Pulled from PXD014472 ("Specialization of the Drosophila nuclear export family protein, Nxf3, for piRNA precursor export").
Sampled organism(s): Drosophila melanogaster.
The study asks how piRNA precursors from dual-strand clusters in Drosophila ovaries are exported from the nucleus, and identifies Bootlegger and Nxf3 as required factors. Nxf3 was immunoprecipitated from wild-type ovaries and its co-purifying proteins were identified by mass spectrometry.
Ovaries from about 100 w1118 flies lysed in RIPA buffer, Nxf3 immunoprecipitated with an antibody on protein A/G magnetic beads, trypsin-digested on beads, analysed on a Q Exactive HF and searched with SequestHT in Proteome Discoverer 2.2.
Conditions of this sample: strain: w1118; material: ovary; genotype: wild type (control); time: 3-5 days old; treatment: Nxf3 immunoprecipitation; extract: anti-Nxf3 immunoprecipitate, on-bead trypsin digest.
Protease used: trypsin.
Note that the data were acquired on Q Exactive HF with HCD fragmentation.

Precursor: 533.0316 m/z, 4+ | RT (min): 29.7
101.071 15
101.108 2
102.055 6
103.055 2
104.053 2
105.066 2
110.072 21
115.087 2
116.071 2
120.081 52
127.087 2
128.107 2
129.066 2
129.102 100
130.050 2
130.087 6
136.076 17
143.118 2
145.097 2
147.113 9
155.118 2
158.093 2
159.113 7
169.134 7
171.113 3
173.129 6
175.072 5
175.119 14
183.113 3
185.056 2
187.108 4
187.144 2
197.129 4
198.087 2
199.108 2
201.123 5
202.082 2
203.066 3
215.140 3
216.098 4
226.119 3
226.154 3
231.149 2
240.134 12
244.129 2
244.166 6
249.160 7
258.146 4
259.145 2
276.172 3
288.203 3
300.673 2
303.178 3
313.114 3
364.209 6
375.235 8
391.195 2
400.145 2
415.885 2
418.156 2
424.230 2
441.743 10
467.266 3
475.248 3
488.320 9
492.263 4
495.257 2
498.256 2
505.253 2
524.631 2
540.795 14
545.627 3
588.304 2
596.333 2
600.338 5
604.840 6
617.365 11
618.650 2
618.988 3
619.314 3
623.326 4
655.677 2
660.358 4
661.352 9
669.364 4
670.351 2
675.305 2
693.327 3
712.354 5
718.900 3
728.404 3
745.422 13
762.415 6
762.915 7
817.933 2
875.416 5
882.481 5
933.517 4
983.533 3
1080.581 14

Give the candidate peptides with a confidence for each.
* FKDSQSVEKPTHQELSLR | 0.99

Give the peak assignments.
101.071,imm(Q)
101.108,imm(K)
102.055,imm(E)
110.072,imm(H)
120.081,imm(F)
158.093,y1-17
159.113,int(SV-28)
171.113,int(PT-28)
173.129,int(LS-28)
175.072,int(DS-28)
175.119,y1
183.113,int(LS-18)
185.056,int(DS-18)
187.108,int(SV)
198.087,int(SQ-18)
199.108,int(PT)
201.123,int(LS)
203.066,int(DS)
216.098,int(SQ)
226.154,int(KP)
240.134,int(EK-18)
244.129,int(KD)
258.146,int(EK)
259.145,b2-17
276.172,b2
288.203,y2
300.673,y5-17^2
364.209,y6-18^2
375.235,y3
391.195,b3
418.156,int(DSQS)
441.743,y7^2
488.320,y4
492.263,y8^2
540.795,y9^2
596.333,y10-17^2
600.338,y5-17
604.840,y10^2
617.365,y5
618.650,y16^3
618.988,y16^3 13C
660.358,y11-18^2
661.352,y17^3
669.364,y11^2
675.305,b6-18
693.327,b6
718.900,y12^2
745.422,y6
762.415,y13^2
762.915,y13^2 13C
817.933,y14-17^2
882.481,y7
983.533,y8
1080.581,y9

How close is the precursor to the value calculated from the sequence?
Referenced to the computed m/z of 533.0301, the error is +2.8 ppm.

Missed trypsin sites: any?
Cleavage did not occur after K2; the total is 1.